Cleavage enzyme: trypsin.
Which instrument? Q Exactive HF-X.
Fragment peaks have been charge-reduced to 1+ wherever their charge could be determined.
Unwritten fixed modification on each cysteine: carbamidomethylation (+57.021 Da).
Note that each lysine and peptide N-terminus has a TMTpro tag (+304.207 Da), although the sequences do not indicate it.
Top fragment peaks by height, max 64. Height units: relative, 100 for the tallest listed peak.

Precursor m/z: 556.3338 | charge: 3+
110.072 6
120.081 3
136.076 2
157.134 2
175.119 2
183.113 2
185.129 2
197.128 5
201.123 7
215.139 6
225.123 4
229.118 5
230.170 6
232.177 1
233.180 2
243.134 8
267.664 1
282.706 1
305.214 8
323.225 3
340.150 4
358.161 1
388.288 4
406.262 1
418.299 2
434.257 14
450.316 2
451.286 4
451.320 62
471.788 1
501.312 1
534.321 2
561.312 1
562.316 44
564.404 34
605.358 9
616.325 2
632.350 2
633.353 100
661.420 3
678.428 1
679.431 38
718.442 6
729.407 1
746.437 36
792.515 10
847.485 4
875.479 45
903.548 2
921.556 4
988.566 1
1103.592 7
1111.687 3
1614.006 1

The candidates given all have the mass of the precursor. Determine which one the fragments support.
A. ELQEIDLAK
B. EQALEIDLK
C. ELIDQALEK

Best fit: B
b and y ions with a match: 2 for A, 13 for B and 2 for C.

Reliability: firm
Explained peaks: y1 at 451.320, y2 at 564.404, y2++ at 282.706, y3 at 679.431, y4 at 792.515, y5 at 921.556, b1 at 434.257, b2 at 562.316, b3 at 633.353, b4 at 746.437, b5 at 875.479, b6 at 988.566, b7 at 1103.592, y3-H2O at 661.420, y5-H2O at 903.548, b3-NH3 at 616.325, b4-NH3 at 729.407, a1 at 406.262, a2 at 534.321, a3 at 605.358, a4 at 718.442, a5 at 847.485, int AL-CO at 157.134, int AL at 185.129, int ID-CO at 201.123, int LE-CO at 215.139, int LE-H2O at 225.123, int ID at 229.118, int LE at 243.134, int EID-H2O at 340.150, int EID at 358.161, intact tag at 305.214